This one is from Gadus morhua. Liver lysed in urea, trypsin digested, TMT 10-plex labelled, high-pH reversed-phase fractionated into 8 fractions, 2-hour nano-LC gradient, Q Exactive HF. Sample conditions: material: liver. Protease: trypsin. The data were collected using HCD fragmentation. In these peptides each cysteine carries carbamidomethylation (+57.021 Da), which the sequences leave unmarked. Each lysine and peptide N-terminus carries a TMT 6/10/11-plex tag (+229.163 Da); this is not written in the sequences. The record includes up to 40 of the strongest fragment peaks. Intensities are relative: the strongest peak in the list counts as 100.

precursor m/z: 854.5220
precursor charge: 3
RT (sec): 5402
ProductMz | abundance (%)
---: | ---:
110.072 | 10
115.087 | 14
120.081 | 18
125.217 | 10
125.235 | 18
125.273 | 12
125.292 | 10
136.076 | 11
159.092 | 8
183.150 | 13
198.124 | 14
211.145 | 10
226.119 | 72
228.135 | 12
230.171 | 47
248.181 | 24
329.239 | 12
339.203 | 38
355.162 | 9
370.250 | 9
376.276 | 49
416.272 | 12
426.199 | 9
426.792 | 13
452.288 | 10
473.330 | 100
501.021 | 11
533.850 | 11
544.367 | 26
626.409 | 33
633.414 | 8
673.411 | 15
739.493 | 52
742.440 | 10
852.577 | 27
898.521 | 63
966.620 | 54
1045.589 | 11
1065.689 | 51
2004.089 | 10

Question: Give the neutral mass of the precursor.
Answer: 2560.544 Da [(m/z − 1.00728) × 3].

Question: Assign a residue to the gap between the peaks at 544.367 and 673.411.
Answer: The step is 129.044; glutamate (E) has residue mass 129.043 and matches it.

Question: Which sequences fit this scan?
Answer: VSPLLLNVPQLLFPQEAPK
Confidence in the match: 0.99

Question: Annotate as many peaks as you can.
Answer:
473.330 → y2
226.119 → internal PQ
898.521 → y6
966.620 → b7
739.493 → b5
1065.689 → b8
376.276 → y1
230.171 → whole tag
339.203 → internal PQL
626.409 → b4
852.577 → b6
544.367 → y3
120.081 → imm F
673.411 → y4
198.124 → internal PQ-CO
183.150 → internal PL-CO
228.135 → internal LN
416.272 → b2
329.239 → b1
1045.589 → y7
211.145 → internal PL
452.288 → internal PQLL
426.199 → internal PQEA
355.162 → internal PQE

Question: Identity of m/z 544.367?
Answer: You are looking at y3 at m/z 544.367, which corresponds to the last 3 residues (APK), charge 1+.

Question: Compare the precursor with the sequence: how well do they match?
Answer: The calculated value is m/z 854.5206, and the resulting error is +1.7 ppm.

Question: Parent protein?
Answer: Prosaposin (psap, A0A8C4ZQK0), residues 164 to 182.